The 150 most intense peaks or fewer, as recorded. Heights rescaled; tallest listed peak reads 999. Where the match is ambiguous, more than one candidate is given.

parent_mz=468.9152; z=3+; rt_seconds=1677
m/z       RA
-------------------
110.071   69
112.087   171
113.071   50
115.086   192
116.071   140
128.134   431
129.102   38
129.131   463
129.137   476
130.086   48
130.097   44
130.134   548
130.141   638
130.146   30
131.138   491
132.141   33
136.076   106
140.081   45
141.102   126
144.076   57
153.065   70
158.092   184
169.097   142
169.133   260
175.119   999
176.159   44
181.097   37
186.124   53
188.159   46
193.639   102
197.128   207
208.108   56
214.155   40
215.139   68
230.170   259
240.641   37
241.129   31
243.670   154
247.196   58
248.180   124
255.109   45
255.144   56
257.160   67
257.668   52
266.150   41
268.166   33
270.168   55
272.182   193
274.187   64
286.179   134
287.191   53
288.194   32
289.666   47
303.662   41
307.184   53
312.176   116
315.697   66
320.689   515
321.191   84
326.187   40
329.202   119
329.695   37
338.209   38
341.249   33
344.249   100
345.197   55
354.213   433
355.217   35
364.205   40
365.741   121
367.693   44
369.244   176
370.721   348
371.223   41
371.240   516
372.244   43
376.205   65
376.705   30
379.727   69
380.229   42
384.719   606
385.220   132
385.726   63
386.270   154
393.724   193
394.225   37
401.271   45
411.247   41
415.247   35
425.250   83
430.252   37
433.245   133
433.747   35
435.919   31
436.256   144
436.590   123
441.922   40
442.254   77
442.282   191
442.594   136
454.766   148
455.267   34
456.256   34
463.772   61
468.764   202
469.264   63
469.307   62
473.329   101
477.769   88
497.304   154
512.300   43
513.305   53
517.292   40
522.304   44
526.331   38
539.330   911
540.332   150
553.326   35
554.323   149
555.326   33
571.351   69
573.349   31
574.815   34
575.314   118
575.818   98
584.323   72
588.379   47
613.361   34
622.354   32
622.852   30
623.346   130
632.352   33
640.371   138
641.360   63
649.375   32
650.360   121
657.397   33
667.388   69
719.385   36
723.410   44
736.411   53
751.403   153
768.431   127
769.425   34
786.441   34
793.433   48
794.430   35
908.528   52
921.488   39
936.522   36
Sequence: [TMT6plex]-RQGS[Phospho]QPAPVR 0.99
Modifications: a TMT 6/10/11-plex tag on the N-terminus and phosphorylation on S4
Cleavages seen: 8 of 9
Taxon: Homo sapiens
Order not fixed by the main ion series: P6-A7
Fragment annotation:
112.087,Imm-R-17
128.134,tag reporter
129.131,tag reporter
129.137,tag reporter
130.134,tag reporter
130.141,tag reporter
130.146,tag reporter
131.138,tag reporter
132.141,tag reporter 13C
141.102,internal-PA-28
158.092,y1-17
169.097,internal-PA
169.133,internal-PV-28
175.119,y1
186.124,y3^2
193.639,b1^2
197.128,internal-PV
230.170,whole tag
257.160,y2-17
257.668,b2^2
266.150,internal-PAP
268.166,internal-APV
270.168,y5^2
274.187,y2
286.179,b3^2
320.689,b4-98^2
321.191,b4-98^2 13C
354.213,y3-17
355.217,y3-17 13C
371.240,y3
372.244,y3 13C
384.719,b5-98^2
385.220,b5-98^2 13C
386.270,b1
425.250,y4-17
433.245,b6-98^2
433.747,b6-98^2 13C
436.256,precursor-98^3
436.590,precursor-98^3 13C
497.304,b2-17
517.292,b8-98^2
522.304,y5-17
539.330,y5
540.332,y5 13C
554.323,b3-17
555.326,b3-17 13C
571.351,b3
640.371,b4-98
650.360,y6-17
667.388,y6
736.411,y7-98
768.431,b5-98
793.433,y8-98
794.430,y8-98 13C
921.488,y9-98
936.522,b7-98

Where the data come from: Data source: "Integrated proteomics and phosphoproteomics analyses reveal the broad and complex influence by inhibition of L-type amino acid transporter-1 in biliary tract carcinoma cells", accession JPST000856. Species of origin: Homo sapiens. Conditions of this sample: strain: KKU-100; material: biliary tract cancer cells; extract: IMAC phosphopeptide enrichment. Digestion protease: trypsin. Data acquired on Q Exactive.